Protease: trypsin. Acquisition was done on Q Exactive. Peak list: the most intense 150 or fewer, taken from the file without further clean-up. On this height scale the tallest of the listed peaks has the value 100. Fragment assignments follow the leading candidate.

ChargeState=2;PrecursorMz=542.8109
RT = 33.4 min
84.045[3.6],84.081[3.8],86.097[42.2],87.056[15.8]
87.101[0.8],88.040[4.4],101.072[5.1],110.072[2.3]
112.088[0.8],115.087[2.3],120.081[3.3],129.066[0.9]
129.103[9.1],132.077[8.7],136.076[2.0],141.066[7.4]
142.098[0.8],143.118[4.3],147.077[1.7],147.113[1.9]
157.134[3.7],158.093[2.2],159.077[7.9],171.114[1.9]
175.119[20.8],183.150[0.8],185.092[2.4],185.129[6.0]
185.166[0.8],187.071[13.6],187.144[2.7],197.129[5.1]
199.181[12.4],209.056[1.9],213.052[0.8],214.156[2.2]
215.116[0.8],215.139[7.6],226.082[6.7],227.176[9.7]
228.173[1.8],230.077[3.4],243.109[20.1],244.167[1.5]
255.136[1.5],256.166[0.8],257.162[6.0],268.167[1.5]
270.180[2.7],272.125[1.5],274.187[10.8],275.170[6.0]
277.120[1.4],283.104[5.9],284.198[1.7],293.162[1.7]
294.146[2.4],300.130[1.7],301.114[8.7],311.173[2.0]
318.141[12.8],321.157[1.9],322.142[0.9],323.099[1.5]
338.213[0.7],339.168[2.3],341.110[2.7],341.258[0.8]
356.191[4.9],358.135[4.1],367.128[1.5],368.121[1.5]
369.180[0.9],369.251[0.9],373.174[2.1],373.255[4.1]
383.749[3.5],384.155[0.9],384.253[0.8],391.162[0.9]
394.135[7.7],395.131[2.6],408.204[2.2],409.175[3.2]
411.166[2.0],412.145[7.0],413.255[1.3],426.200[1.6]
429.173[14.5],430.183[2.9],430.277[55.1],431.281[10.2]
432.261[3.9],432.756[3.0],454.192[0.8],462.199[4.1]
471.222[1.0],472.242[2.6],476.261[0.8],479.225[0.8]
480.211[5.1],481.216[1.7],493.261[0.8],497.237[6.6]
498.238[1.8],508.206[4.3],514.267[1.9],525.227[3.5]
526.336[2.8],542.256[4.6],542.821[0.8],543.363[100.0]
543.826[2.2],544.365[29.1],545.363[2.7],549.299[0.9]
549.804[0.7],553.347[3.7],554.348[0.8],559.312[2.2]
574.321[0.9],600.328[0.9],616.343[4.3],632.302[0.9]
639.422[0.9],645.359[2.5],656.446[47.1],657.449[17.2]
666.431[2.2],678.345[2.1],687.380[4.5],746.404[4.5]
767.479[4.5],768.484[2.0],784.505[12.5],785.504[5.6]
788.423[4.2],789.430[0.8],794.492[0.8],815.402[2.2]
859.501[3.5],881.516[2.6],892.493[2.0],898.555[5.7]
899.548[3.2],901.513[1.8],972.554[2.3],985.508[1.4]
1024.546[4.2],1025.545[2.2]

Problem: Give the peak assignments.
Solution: y1 at 175.119, y2 at 274.187, y3 at 373.255, y4 at 430.277, y6 at 656.446, y7 at 784.505, y8 at 898.555, b2 at 187.071, b3 at 301.114, b4 at 429.173, y1-NH3 at 158.093, y2-NH3 at 257.162, y4-NH3 at 413.255, y5-NH3 at 526.336, y6-NH3 at 639.422, y7-NH3 at 767.479, y8-NH3 at 881.516, b3-H2O at 283.104, b4-H2O at 411.166, b4-NH3 at 412.145, b5-NH3 at 525.227, b9-H2O at 892.493, a2 at 159.077, int(LG-CO) at 143.118, int(LG) at 171.114, int(IL-CO) at 199.181, int(NQ-CO) at 215.116, int(IL) at 227.176, int(DN) at 230.077, int(NQ) at 243.109, int(GVV) at 256.166, int(LGV) at 270.180, int(ILG) at 284.198, int(NQI) at 356.191, int(DNQ) at 358.135, int(LGVV) at 369.251, int(DNQI) at 471.222, immonium Q-NH3 at 84.045, immonium L/I at 86.097, immonium N at 87.056, immonium D at 88.040, immonium Q at 101.072, immonium R-NH3 at 112.088, immonium L/I+i at 87.101, y4+i at 431.281, y6+i at 657.449, y7-NH3+i at 768.484, y7+i at 785.504

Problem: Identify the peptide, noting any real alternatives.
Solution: ADNQILGVVR
Chance of being right: 99%

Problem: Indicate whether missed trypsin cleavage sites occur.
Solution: It has none.

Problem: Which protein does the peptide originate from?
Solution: PIN domain-containing protein (VL15_16480, A0A0J5WVP4, Burkholderia cepacia), residues 243 to 252 (other genes whose proteins hold it: 21).

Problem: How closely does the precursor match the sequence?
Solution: Theory gives m/z 542.8091; the error is then +3.3 ppm.